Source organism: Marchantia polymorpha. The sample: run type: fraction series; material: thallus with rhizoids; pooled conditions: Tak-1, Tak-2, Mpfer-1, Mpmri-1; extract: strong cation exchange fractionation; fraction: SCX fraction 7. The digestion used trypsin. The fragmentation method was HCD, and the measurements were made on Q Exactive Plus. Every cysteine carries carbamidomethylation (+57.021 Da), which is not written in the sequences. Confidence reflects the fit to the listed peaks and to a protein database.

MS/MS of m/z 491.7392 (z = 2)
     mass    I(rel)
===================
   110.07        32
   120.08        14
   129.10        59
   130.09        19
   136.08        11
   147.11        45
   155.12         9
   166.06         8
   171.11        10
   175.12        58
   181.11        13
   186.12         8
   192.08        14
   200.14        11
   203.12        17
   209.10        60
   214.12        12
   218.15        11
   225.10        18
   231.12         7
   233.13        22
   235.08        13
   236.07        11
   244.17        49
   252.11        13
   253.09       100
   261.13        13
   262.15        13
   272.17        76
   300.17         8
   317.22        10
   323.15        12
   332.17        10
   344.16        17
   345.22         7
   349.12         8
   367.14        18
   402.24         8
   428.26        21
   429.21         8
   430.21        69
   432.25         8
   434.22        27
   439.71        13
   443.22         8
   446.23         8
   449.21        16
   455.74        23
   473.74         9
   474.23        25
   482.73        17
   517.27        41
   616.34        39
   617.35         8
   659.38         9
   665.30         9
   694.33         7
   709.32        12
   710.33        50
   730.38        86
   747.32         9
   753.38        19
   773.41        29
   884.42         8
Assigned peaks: [(110.07, "H immonium"), (175.12, "y1"), (225.10, "a2"), (235.08, "b2-H2O"), (253.09, "b2"), (300.17, "y3-NH3"), (349.12, "b3-H2O"), (367.14, "b3"), (429.21, "y4-NH3"), (434.22, "y8²⁺"), (446.23, "y4"), (482.73, "parent-H2O²⁺"), (517.27, "y5"), (616.34, "y6"), (730.38, "y7")]
Best match: DHNVAEAAR
Chance of being right: 99%
Elemental formula: C39H63N15O15
Explained intensity: 34%
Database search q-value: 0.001
Observed mass: 981.464 Da
Order not fixed by the main ion series: E6-A8